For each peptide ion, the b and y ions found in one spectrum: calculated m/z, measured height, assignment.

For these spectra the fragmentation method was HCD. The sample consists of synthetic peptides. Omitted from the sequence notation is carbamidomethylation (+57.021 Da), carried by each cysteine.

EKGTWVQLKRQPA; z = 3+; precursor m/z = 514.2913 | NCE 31
642.365 ... 999 y11++
471.267 ... 260 y4+
712.446 ... 210 y6+
563.330 ... 190 y9++
599.362 ... 190 y5+
840.505 ... 190 y7+
187.108 ... 150 y2+
470.290 ... 140 y8++
613.854 ... 110 y10++
420.756 ... 70 y7++
939.573 ... 60 y8+
315.166 ... 40 y3+
356.727 ... 30 y6++
706.412 ... 30 y12++
300.185 ... 20 y5++
602.293 ... 20 b5+
701.362 ... 20 b6+

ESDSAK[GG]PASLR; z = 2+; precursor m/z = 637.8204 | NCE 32
543.325 ... 999 y5+
785.463 ... 210 y6+
856.500 ... 130 y7+
943.532 ... 120 y8+
1058.559 ... 70 y9+
175.119 ... 50 y1+
393.235 ... 50 y6++
732.316 ... 50 b6+
375.235 ... 40 y3+
472.270 ... 40 y8++
288.203 ... 30 y2+
446.272 ... 30 y4+
332.109 ... 20 b3+
217.082 ... 10 b2+
428.754 ... 10 y7++
490.178 ... 10 b5+

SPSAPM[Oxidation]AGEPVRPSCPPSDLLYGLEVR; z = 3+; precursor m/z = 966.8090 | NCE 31
1278.633 ... 999 y23++
1028.038 ... 584 y18++
1156.589 ... 376 y21++
1121.070 ... 363 y20++
679.869 ... 298 y12++
185.092 ... 246 b2+
272.124 ... 246 b3+
962.567 ... 234 y8+
343.161 ... 221 b4+
274.187 ... 169 y2+
736.399 ... 156 y6+
1163.546 ... 156 b22++
1357.667 ... 117 y25++
175.119 ... 104 y1+
1092.560 ... 104 y19++
1230.107 ... 104 y22++
849.483 ... 91 y7+
929.978 ... 91 y16++
1314.151 ... 78 y24++
1261.679 ... 52 y11+
573.336 ... 26 y5+
658.286 ... 26 b7+
819.374 ... 26 b16++
844.351 ... 26 b9+
1077.594 ... 26 y9+

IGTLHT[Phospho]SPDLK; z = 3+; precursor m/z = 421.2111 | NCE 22
574.771 ... 999 y10++
260.197 ... 300 y2+
546.260 ... 110 y9++
147.113 ... 90 y1+
501.718 ... 80 b9++
439.194 ... 70 y7++
495.736 ... 60 y8++
171.113 ... 50 b2+
472.277 ... 30 y4+
559.309 ... 30 y5+
1002.429 ... 30 b9+
261.655 ... 20 b5++
740.323 ... 20 y6+